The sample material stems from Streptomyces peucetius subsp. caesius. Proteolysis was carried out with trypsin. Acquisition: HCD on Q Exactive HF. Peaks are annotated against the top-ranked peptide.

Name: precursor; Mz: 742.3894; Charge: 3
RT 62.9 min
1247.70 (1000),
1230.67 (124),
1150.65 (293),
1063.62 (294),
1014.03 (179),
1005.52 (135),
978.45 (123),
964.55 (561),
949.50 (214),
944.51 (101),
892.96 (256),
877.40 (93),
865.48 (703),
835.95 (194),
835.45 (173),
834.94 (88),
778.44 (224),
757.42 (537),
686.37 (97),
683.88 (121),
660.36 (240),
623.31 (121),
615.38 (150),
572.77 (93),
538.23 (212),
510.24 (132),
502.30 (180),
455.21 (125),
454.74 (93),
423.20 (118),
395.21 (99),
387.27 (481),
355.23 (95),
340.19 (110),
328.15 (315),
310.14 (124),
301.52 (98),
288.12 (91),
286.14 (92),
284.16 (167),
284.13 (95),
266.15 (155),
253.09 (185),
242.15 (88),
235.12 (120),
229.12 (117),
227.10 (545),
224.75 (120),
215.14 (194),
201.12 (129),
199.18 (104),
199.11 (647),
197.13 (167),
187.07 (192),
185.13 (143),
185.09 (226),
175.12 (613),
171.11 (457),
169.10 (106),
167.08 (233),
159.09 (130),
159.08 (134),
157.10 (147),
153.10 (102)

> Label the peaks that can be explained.
y11+ (1247.70), y7+ (865.48), b2+ (199.11), y1+ (175.12), y8+ (964.55), int PE (227.10), y3+ (387.27), a2+ (171.11), b3+ (328.15), y9+ (1063.62), y10+ (1150.65), y16++ (892.96), int PS-H2O (167.08), int PS (185.09), y6+ (778.44), y17++ (949.50), y15++ 13C (835.95), int DH (253.09), y4+ (502.30), y18++ (1014.03), y15++ (835.45), int PSV (284.16), int PSV-H2O (266.15), y5+ (615.38), int PS-CO (157.10), y18-NH3++ (1005.52), int ID-CO (201.12), int PEID (455.21), b3-H2O+ (310.14), y11-NH3+ (1230.67), b9+ (978.45), y12-H2O++ (683.88), int HP (235.12), int GIDH (423.20), int ID (229.12), int PEI (340.19), b11-H2O++ (572.77)

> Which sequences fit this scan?
TPEIDGIDHPSVVSYLDVLR (confidence 0.99)

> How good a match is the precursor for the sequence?
Using the theoretical m/z of 742.3865, one obtains an error of +4.0 ppm.

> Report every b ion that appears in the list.
b2, b3 and b9.

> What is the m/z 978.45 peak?
m/z 978.45 is labelled b9+, which refers to the first 9 residues (TPEIDGIDH), charge 1+.